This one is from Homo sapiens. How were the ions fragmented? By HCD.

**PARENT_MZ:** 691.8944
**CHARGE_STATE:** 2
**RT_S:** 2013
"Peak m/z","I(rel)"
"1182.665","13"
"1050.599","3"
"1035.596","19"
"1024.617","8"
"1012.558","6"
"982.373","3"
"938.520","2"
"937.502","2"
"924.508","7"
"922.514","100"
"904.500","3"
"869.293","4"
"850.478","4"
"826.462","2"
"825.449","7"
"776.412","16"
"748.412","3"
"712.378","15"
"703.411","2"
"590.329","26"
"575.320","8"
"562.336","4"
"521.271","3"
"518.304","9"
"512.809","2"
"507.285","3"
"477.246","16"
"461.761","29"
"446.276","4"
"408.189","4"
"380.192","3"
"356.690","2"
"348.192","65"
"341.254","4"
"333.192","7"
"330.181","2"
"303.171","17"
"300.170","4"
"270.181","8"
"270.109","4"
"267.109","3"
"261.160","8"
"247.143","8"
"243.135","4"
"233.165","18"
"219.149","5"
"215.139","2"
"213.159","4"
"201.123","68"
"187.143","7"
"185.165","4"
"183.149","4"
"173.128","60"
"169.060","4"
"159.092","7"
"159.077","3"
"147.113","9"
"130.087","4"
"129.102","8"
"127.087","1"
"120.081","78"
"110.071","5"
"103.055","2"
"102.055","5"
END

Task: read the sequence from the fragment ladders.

Precursor neutral mass is 1381.774 Da (m/z 691.8944, charge state 2+).

y-ion ladder, read starting at the C-terminus, from H2O plus a proton (19.018):
y1 147.113: +128.095 = K
y2 333.192: +186.079 = W
y3 446.276: +113.084 = L/I
y4 575.320: +129.044 = E
y5 712.378: +137.058 = H
y7 922.514: +210.136 = a gap (could be L/I + P, in either order)
y8 1035.596: +113.082 = L/I
y9 1182.665: +147.069 = F
The last y ion falls 200.12 short of MH+, which corresponds to a gap (could be L/I + S, or T + V, in either order)

Stepping through the b ions from the N-terminus, beginning from a proton (1.007):
b2 201.123: +200.116 = a gap (could be L/I + S, or T + V, in either order)
b3 348.192: +147.069 = F
b? 1050.599: +702.407 = residues left unassigned
From the last b ion to the whole peptide (MH+, less water): 314.17 = a gap (could be K + W, in either order)

Partial sequence: [gap 200.116]FL[gap 210.136]HELWK. Read L as L or I.

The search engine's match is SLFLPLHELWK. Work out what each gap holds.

- SL: calculated 200.116, observed 200.116
- PL: calculated 210.137, observed 210.136
Calculated mass 1381.776 Da; observed 1381.774 Da.

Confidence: firm
Interpreted peaks:
102.055	Imm-E
110.071	Imm-H
120.081	Imm-F
129.102	y1-H2O
130.087	y1-NH3
147.113	y1
159.092	Imm-W
173.128	a2
201.123	b2
215.139	int EL-CO
233.165	int LF-CO
243.135	int EL
261.160	int LF
267.109	int HE
300.170	int LW
330.181	b3-H2O
333.192	y2
348.192	b3
356.690	y5 2+
380.192	int LHE
446.276	y3
461.761	y7 2+
477.246	int PLHE
518.304	y8 2+
575.320	y4
590.329	int PLHEL
712.378	y5
776.412	int PLHELW
904.500	y7-H2O
922.514	y7
1035.596	y8
1050.599	b9
1182.665	y9